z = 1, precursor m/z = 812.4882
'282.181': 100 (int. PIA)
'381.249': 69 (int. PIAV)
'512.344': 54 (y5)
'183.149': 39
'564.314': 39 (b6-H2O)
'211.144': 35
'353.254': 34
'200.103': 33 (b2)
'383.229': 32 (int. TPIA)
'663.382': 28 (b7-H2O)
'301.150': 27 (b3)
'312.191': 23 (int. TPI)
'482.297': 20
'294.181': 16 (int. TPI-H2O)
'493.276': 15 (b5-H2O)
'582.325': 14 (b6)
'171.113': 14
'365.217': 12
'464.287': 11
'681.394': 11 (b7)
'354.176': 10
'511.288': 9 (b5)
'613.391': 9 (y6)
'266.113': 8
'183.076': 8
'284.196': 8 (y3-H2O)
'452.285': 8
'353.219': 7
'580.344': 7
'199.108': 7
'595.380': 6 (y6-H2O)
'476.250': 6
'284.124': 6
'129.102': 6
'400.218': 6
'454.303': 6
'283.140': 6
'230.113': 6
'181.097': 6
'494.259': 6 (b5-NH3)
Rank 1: AQTPIAVI (99%)
Modifications: none; Monoisotopic mass: 811.4804 Da; Bond coverage: 5 of 7; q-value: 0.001; Protein match: Origin recognition complex subunit 4 (ORC4, O43929); Residues: 183-190; Protein's organism: Homo sapiens

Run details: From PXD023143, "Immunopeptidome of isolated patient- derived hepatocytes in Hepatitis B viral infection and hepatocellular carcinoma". The sample is from Homo sapiens. Conditions of this sample: extract: HLA-I bound peptides (immunoprecipitation). There was no protease digestion in this experiment. Instrument: Orbitrap Fusion Lumos (fragmentation by HCD).